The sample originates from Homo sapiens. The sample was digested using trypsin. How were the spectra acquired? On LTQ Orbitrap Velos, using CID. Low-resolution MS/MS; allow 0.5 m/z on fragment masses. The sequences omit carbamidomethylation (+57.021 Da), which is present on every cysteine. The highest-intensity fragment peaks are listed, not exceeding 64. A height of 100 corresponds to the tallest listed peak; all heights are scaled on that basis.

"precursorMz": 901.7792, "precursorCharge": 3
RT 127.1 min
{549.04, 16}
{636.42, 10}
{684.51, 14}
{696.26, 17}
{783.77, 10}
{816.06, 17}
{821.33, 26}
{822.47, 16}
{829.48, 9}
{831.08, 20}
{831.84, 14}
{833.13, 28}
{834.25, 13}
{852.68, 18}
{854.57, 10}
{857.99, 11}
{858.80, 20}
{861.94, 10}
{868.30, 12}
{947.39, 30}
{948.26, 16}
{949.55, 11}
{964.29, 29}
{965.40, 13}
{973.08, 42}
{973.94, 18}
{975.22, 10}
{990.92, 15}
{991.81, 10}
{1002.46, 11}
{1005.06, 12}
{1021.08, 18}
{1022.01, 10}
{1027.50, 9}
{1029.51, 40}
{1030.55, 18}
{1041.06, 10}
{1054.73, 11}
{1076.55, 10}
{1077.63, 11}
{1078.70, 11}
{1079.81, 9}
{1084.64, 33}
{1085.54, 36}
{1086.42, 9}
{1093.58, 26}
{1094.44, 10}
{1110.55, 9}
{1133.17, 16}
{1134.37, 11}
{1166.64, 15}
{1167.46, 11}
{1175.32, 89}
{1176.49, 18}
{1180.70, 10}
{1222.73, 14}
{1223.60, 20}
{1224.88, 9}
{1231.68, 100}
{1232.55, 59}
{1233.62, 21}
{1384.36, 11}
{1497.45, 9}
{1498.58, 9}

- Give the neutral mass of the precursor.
  M = (m/z − 1.00728) × 3 = 2702.316 Da.

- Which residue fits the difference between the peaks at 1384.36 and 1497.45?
  They sit 113.09 apart, and that matches leucine or isoleucine (L/I) (residue mass 113.08).

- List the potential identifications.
  LQLYQLFHYLNHWNHFGSGYR[Label:13C(6)15N(4)]
Probability: 0.99

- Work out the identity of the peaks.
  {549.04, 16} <y(5)>
{636.42, 10} <?>
{684.51, 14} <?>
{696.26, 17} <y(6)>
{783.77, 10} <y(18)+++>
{816.06, 17} <?>
{821.33, 26} <?>
{822.47, 16} <?>
{829.48, 9} <?>
{831.08, 20} <y(13)++>
{831.84, 14} <?>
{833.13, 28} <y(7)>
{834.25, 13} <y(7) iso1>
{852.68, 18} <?>
{854.57, 10} <?>
{857.99, 11} <?>
{858.80, 20} <?>
{861.94, 10} <?>
{868.30, 12} <?>
{947.39, 30} <y(8)>
{948.26, 16} <y(8) iso1>
{949.55, 11} <?>
{964.29, 29} <?>
{965.40, 13} <?>
{973.08, 42} <y(15)++>
{973.94, 18} <?>
{975.22, 10} <?>
{990.92, 15} <?>
{991.81, 10} <?>
{1002.46, 11} <?>
{1005.06, 12} <?>
{1021.08, 18} <?>
{1022.01, 10} <?>
{1027.50, 9} <?>
{1029.51, 40} <y(16)++>
{1030.55, 18} <?>
{1041.06, 10} <?>
{1054.73, 11} <?>
{1076.55, 10} <?>
{1077.63, 11} <?>
{1078.70, 11} <?>
{1079.81, 9} <?>
{1084.64, 33} <?>
{1085.54, 36} <?>
{1086.42, 9} <?>
{1093.58, 26} <y(17)++>
{1094.44, 10} <?>
{1110.55, 9} <?>
{1133.17, 16} <?>
{1134.37, 11} <?>
{1166.64, 15} <?>
{1167.46, 11} <?>
{1175.32, 89} <y(18)++>
{1176.49, 18} <?>
{1180.70, 10} <?>
{1222.73, 14} <?>
{1223.60, 20} <?>
{1224.88, 9} <?>
{1231.68, 100} <y(19)++>
{1232.55, 59} <?>
{1233.62, 21} <?>
{1384.36, 11} <y(11)>
{1497.45, 9} <y(12)>
{1498.58, 9} <y(12) iso1>

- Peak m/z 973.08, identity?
  m/z 973.08 corresponds to y(15)++, i.e. the last 15 residues (FHYLNHWNHFGSGYR), charge 2+.

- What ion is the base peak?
  m/z 1231.68 is identified as y(19)++, representing the last 19 residues (LYQLFHYLNHWNHFGSGYR), charge 2+.